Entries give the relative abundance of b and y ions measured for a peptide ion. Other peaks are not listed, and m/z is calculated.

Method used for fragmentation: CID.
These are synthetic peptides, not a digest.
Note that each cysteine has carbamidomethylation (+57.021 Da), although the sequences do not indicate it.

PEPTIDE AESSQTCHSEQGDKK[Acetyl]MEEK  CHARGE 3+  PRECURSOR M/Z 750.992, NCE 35
276.155 6 y2
288.119 2 b3
405.198 2 y3
417.723 6 y6++
503.210 3 b5
536.238 4 y4
559.214 12 b10++
567.777 13 y9++
604.257 1 b6
623.244 3 b11++
632.298 2 y10++
675.814 9 y11++
706.344 8 y5
709.268 3 b13++
744.343 8 y12++
824.359 18 y13++
834.439 6 y6
858.368 3 b15++
874.883 39 y14++
901.347 3 b8
923.888 2 b16++
938.912 12 y15++
949.466 4 y7
982.428 25 y16++
988.379 33 b9
1006.487 4 y8
1025.944 100 y17++
1052.931 10 b18++
1090.465 3 y18++
1117.422 8 b10
1134.546 2 y9
1245.480 3 b11
1417.528 3 b13

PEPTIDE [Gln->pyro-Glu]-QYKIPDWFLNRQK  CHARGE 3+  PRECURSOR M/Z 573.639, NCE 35
258.644 1 b4++
275.171 3 y2
329.703 9 y5++
403.198 9 b3
431.272 4 y3
457.724 2 b7++
496.277 50 y7++
516.282 37 b4
531.258 4 b8++
545.315 21 y4
553.791 4 y8++
602.317 100 y9++
613.334 1 b5
644.822 1 b10++
658.399 28 y5
722.907 4 y11++
728.361 24 b6
786.902 4 b12++
805.468 6 y6
914.441 10 b7
1061.509 4 b8

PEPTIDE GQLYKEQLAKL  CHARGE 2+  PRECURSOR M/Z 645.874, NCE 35
186.087 4 b2
260.197 21 y2
286.692 1 y5++
295.668 1 b5++
299.171 14 b3
331.234 14 y3
351.213 1 y6++
360.190 4 b6++
415.261 6 y7++
424.219 3 b7++
444.318 10 y4
462.235 12 b4
480.761 14 b8++
496.792 19 y8++
516.280 10 b9++
553.334 44 y9++
572.377 22 y5
580.327 75 b10++
617.364 70 y10++
701.419 29 y6
719.372 8 b6
829.514 30 y7
847.431 17 b7
960.515 30 b8
992.578 36 y8
1031.552 100 b9
1105.662 19 y9
1159.647 3 b10

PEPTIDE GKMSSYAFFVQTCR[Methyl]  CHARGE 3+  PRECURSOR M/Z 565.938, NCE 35
175.086 1 y2++
186.124 4 b2
189.135 7 y1
202.602 3 b4++
225.610 2 y3++
246.118 1 b5++
289.639 8 y4++
327.649 1 b6++
339.174 22 y5++
349.165 34 y2
363.168 3 b7++
404.196 7 b4
412.708 35 y6++
436.702 32 b8++
450.213 100 y3
486.242 30 y7++
491.228 24 b5
510.236 82 b9++
521.761 15 y8++
559.771 40 b10++
578.271 97 y4
603.292 5 y9++
623.800 58 b11++
646.808 4 y10++
654.292 13 b6
674.324 31 b12++
677.340 50 y5
690.324 4 y11++
725.329 17 b7
754.339 6 b13++
755.844 3 y12++
819.892 5 y13++
824.408 17 y6
872.397 28 b8
971.477 4 y7
1019.466 19 b9
1118.534 7 b10

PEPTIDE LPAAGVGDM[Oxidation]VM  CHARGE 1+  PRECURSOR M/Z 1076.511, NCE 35
353.218 2 b4
396.162 15 y3
410.240 6 b5
509.308 34 b6
511.189 9 y4
566.330 6 b7
568.211 19 y5
667.279 12 y6
681.357 53 b8
724.300 37 y7
795.338 34 y8
828.392 29 b9
866.375 13 y9
927.460 100 b10
963.427 27 y10

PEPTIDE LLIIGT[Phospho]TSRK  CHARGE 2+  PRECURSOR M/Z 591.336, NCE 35
227.175 70 b2
303.214 4 y2
336.657 2 y5++
340.259 53 b3
365.168 9 y6++
390.246 19 y3
421.710 25 y7++
453.344 27 b4
478.252 100 y8++
491.294 55 y4
510.365 14 b5
518.284 37 b9++
534.794 53 y9++
672.308 11 y5
691.379 5 b6
729.329 73 y6
792.427 4 b7
842.413 56 y7
879.459 1 b8
955.497 34 y8
1035.560 16 b9
1068.581 2 y9

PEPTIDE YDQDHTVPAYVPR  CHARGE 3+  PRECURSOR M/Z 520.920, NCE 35
175.119 1 y1
272.172 2 y2
279.098 1 b2
351.700 100 y6++
371.240 4 y3
407.156 5 b3
430.183 16 b7++
478.709 3 b8++
534.303 12 y4
577.801 1 y10++
595.759 4 b10++
605.341 5 y5
641.831 2 y11++
645.293 2 b11++
659.242 4 b5
699.344 2 y12++
702.393 25 y6
859.358 31 b7

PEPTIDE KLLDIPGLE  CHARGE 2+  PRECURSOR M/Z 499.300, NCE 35
148.060 7 y1
242.186 2 b2
261.145 3 y2
318.166 2 y3
355.270 7 b3
415.219 100 y4
425.773 14 b8++
470.297 14 b4
528.303 11 y5
583.381 91 b5
643.330 6 y6
680.434 3 b6
737.456 8 b7
756.414 3 y7
850.540 42 b8

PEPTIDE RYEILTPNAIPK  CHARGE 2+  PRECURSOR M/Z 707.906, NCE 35
244.166 22 y2
357.250 1 y3
449.214 2 b3
494.267 1 b8++
529.785 20 b9++
562.298 2 b4
634.854 1 b11++
639.382 4 y6
675.382 9 b5
740.430 2 y7
776.430 17 b6
966.598 3 y9
987.526 4 b8
1058.563 19 b9
1171.647 100 b10
1258.704 1 y11

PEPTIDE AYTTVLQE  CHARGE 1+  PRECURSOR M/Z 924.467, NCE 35
276.119 3 y2
336.155 5 b3
389.203 20 y3
437.203 4 b4
488.271 15 y4
536.271 99 b5
589.319 16 y5
649.356 100 b6
690.367 25 y6
777.414 90 b7

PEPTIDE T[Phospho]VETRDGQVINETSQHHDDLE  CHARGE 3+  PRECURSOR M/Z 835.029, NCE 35
261.145 6 y2
410.132 6 b3
420.168 6 b7++
484.198 65 b8++
491.198 12 y4
511.180 12 b4
533.732 29 b9++
541.231 53 y9++
590.274 12 b10++
605.752 12 y10++
628.257 41 y5
647.295 29 b11++
662.774 88 y11++
667.281 18 b5
711.817 41 b12++
719.316 59 y12++
762.341 29 b13++
765.316 65 y6
768.850 47 y13++
782.308 76 b6
805.857 12 b14++
839.329 6 b7
861.390 65 y15++
869.886 24 b15++
893.375 12 y7
918.903 12 y16++
938.415 24 b16++
967.388 82 b8
980.407 65 y8
996.954 24 y17++
1006.945 29 b17++
1047.478 12 y18++
1064.458 71 b18++
1066.456 100 b9
1081.454 94 y9
1121.972 94 b19++
1161.533 6 y20++
1178.514 18 b20++
1179.541 65 b10
1210.497 29 y10
1293.583 6 b11
1324.540 100 y11
1422.626 18 b12
1437.624 24 y12

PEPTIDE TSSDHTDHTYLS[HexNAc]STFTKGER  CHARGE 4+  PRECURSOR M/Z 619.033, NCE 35
189.087 5 b2
245.143 1 y4++
294.451 1 b8+++
361.183 12 y3
369.201 3 y6++
372.643 2 b7++
391.146 10 b4
405.867 2 y9+++
419.725 3 y7++
441.173 23 b8++
463.241 6 y8++
489.278 8 y4
491.697 50 b9++
497.916 3 y11+++
516.886 19 b12+++
528.205 8 b5
531.598 6 y12+++
545.897 7 b13+++
573.228 24 b10++
577.285 14 y13+++
579.580 3 b14+++
590.326 18 y5
608.296 44 y9++
628.603 2 b15+++
629.253 2 b6
629.770 20 b11++
649.309 6 y15+++
664.838 28 y10++
694.996 93 y16+++
704.983 2 b17+++
723.991 23 b18+++
733.338 21 y17+++
737.394 21 y6
744.279 17 b7
746.370 64 y11++
762.349 100 y18+++
767.005 3 b19+++
774.826 2 b12++
791.359 15 y19+++
796.894 18 y12++
818.342 5 b13++
838.442 5 y7
865.423 2 y13++
868.866 1 b14++
881.338 13 b8
925.474 7 y8
942.400 1 b15++
973.461 2 y15++
992.924 1 b16++
1041.990 43 y16++
1056.971 2 b17++
1085.482 5 b18++
1145.449 1 b10